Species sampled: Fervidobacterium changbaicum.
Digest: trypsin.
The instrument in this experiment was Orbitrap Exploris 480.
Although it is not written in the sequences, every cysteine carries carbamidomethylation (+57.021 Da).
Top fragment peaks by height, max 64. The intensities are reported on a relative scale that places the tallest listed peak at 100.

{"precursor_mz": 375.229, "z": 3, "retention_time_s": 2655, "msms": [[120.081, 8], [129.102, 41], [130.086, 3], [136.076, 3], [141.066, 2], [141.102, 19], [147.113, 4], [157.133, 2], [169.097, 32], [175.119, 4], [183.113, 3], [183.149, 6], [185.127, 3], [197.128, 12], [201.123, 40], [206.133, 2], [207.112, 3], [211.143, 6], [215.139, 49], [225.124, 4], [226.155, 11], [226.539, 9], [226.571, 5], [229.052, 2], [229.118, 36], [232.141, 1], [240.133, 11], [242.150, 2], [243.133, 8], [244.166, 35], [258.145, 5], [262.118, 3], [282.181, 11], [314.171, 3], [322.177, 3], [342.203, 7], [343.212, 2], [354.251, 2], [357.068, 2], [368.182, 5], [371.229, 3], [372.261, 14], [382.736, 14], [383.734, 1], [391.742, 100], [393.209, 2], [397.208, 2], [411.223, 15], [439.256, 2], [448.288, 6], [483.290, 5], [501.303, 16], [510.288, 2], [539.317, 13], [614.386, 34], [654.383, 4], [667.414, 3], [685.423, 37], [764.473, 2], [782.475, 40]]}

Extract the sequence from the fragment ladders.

Charge 3+ and m/z 375.229 put the neutral mass of the precursor at 1122.665 Da.

The y-ion series, read from the C-terminus, with a start of 19.018 (water plus a proton):
y1 147.113: +128.095 = K
y2 244.166: +97.053 = P
y3 372.261: +128.095 = K
y4 501.303: +129.042 = E
y5 614.386: +113.083 = L/I
y6 685.423: +71.037 = A
y7 782.475: +97.052 = P
Intact peptide (MH+) less the final y ion: 341.20 = an unassigned stretch

From a start of one proton (1.007), the b ions read from the N-terminal end:
b2 229.118: +228.111 = a gap (could be D + L/I, or E + V, or M + P, in either order)
b3 342.203: +113.085 = L/I
b4 439.256: +97.053 = P
b5 510.288: +71.032 = A

Combined: <gap 228.111>LPALEKPK. These steps give only the mass of each gap. L is written for L/I.

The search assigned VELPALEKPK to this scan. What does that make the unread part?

- VE: calculated 228.111, observed 228.111
Peptide mass: 1122.665 Da (calculated).

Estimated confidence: near certain
Assigned peaks: 147.113 = y1; 244.166 = y2; 372.261 = y3; 501.303 = y4; 614.386 = y5; 685.423 = y6; 343.212 = y6++; 782.475 = y7; 391.742 = y7++; 448.288 = y8++; 229.118 = b2; 342.203 = b3; 439.256 = b4; 510.288 = b5; 129.102 = y1-H2O; 130.086 = y1-NH3; 226.155 = y2-H2O; 354.251 = y3-H2O; 483.290 = y4-H2O; 242.150 = y4-H2O++; 667.414 = y6-H2O; 764.473 = y7-H2O; 382.736 = y7-H2O++; 201.123 = a2; 141.102 = PA-CO internal; 157.133 = AL-CO internal; 169.097 = PA internal; 183.149 = LP-CO internal; 185.127 = AL internal; 211.143 = LP internal; 215.139 = EL-CO internal; 225.124 = EL-H2O internal; 240.133 = EK-H2O internal; 243.133 = EL internal; 258.145 = EK internal; 282.181 = LPA internal; 314.171 = ALE internal; 371.229 = LEK internal; 411.223 = ELPA internal; 539.317 = PALEK internal